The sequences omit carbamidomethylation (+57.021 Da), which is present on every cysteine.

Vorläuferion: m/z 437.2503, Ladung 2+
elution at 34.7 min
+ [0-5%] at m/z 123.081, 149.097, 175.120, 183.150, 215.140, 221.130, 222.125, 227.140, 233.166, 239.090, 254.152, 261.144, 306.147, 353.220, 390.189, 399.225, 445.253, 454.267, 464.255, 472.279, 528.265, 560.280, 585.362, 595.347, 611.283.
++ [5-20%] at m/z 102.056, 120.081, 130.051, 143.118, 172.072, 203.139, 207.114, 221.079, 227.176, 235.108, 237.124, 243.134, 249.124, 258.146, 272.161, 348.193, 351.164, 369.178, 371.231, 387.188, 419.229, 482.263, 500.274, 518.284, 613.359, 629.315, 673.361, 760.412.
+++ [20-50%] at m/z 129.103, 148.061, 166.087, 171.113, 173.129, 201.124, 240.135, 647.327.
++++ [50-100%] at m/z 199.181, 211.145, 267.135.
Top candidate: LIEKELE
Certainty: 75%
Competing matches: ILEKEIE - 25%
Leucine and isoleucine cannot be told apart here.
Precursor neutral mass: 872.486 Da
Ion assignments (top candidate): [(102.056, "imm E"), (130.051, "y1-H2O"), (148.061, "y1"), (199.181, "a2"), (227.176, "b2"), (243.134, "y2-H2O"), (261.144, "y2"), (353.220, "internal IEK-H2O"), (369.178, "internal EKE-H2O"), (371.231, "internal IEK"), (387.188, "internal EKE"), (390.189, "y3"), (500.274, "y4-H2O"), (518.284, "y4"), (585.362, "a5"), (595.347, "b5-H2O"), (613.359, "b5"), (629.315, "y5-H2O"), (647.327, "y5"), (760.412, "y6")]

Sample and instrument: The biological source of the sample is Marchantia polymorpha. Streptavidin or Myc-Trap pulldown, on-bead trypsin digestion, stage-tip desalting; nanoLC C18 (EASY-nLC) coupled to Q Exactive (Plus), DDA Top10/Top15 HCD. Cleavage enzyme: trypsin. For these measurements the instrument was Q Exactive and fragmentation was done by HCD.